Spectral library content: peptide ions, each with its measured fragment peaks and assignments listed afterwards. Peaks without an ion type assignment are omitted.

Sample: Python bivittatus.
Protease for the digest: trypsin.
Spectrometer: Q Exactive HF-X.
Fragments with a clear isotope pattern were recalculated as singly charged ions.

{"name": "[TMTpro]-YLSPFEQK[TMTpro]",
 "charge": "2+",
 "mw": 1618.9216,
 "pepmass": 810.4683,
 "moz": [120.081,136.076,217.133,245.128,305.214,374.171,440.283,451.320,468.278,502.230,553.367,561.370,562.352,579.379,581.362,640.400,650.384,668.394,690.410,708.422,855.490,884.520,912.516,952.543,1013.562,1039.575,1041.558,1152.660,1169.617,1619.927],
 "abundance": [297,252,233,275,2790,243,1916,3414,5615,309,660,285,612,1869,3781,725,739,4885,373,1408,531,418,871,5807,250,2566,1386,1427,865,10000],
 "annotation": ["imm. F","imm. Y","internal PF-CO","internal PF","cleaved tag","internal PFE","a1","y1","b1","internal PFEQ","a2","y2-H2O","y2-NH3","y2","b2","a3","b3-H2O","b3","y3-H2O","y3","y4","a5","b5","y5","a6","y6","b6","y7","b7","precursor"]}
Confidence: 99%

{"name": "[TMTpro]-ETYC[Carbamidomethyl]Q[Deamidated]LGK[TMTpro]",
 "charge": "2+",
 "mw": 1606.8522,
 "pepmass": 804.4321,
 "moz": [136.076,305.214,406.262,434.257,451.320,507.310,508.341,535.304,621.425,670.373,680.358,698.368,732.461,750.468,830.404,858.399,910.498,959.446,987.441,1072.530,1073.564,1100.525,1157.546,1174.614,1607.860],
 "abundance": [251,2492,1188,4218,2322,341,4442,2301,2563,779,313,1804,229,1392,728,1653,1830,1118,5008,577,1359,3033,1297,1179,10000],
 "annotation": ["imm. Y","cleaved tag","a1","b1","y1","a2","y2","b2","y3","a3","b3-H2O","b3","y4-H2O","y4","a4","b4","y5","a5","b5","a6","y6","b6","b7","y7","precursor"]}
Confidence: 99%

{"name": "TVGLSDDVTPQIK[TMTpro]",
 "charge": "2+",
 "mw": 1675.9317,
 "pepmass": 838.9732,
 "moz": [143.118,171.113,173.129,201.123,226.119,240.134,258.145,298.140,305.214,316.150,318.093,327.167,339.203,343.234,371.229,373.172,417.162,431.177,440.250,451.320,564.404,670.304,675.436,688.315,692.463,769.373,772.489,789.516,872.552,890.563,989.632,1104.658,1219.685,1306.720],
 "abundance": [395,483,1553,1342,586,245,2551,182,360,257,853,181,306,553,269,288,265,346,231,3608,2219,560,382,547,635,246,219,10000,168,2766,402,324,196,421],
 "annotation": ["internal GL-CO","internal GL","a2","b2","internal PQ","b3-H2O","b3","internal LSD-H2O","cleaved tag","internal LSD","internal SDD","internal TPQ","internal PQI","a4","b4","internal GLSD","internal SDDV","internal LSDD","b5-H2O","y1","y2","b7-H2O","y3-NH3","b7","y3","b8-H2O","y4-NH3","y4","y5-H2O","y5","y6","y7","y8","y9"]}
Confidence: 99%

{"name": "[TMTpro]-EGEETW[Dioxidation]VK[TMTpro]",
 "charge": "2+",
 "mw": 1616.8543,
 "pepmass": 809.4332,
 "moz": [305.214,406.263,434.257,451.320,491.279,550.389,592.326,620.321,721.370,749.364,750.447,751.430,768.456,822.416,832.400,850.411,869.505,1040.482,1050.470,1068.479,1139.548,1167.543,1184.608,1617.859],
 "abundance": [2777,693,3290,5855,470,3448,781,2223,668,2600,454,424,738,794,513,2387,566,599,731,1359,502,1071,471,10000],
 "annotation": ["cleaved tag","a1","b1","y1","b2","y2","a3","b3","a4","b4","y3-H2O","y3-NH3","y3","a5","b5-H2O","b5","y4","a6","b6-H2O","b6","a7","b7","y7","precursor"]}
Confidence: 90%

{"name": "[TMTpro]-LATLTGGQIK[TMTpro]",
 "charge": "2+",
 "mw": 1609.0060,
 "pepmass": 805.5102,
 "moz": [305.214,390.303,418.299,451.320,489.336,564.404,572.372,590.384,675.474,685.457,692.463,703.467,749.484,786.504,861.538,907.553,918.557,1018.622,1020.639,1046.617,1121.685,1159.702,1192.722],
 "abundance": [5063,2344,8202,10000,4320,3148,808,4162,537,1308,610,3019,1712,568,996,4676,1382,535,2287,3986,2724,2773,3731],
 "annotation": ["cleaved tag","a1","b1","y1","b2","y2","b3-H2O","b3","a4","b4-H2O","y3","b4","y4","b5-H2O","b6","y6","b7","a8","y7","b8","y8","b9","y9"]}
Confidence: 99%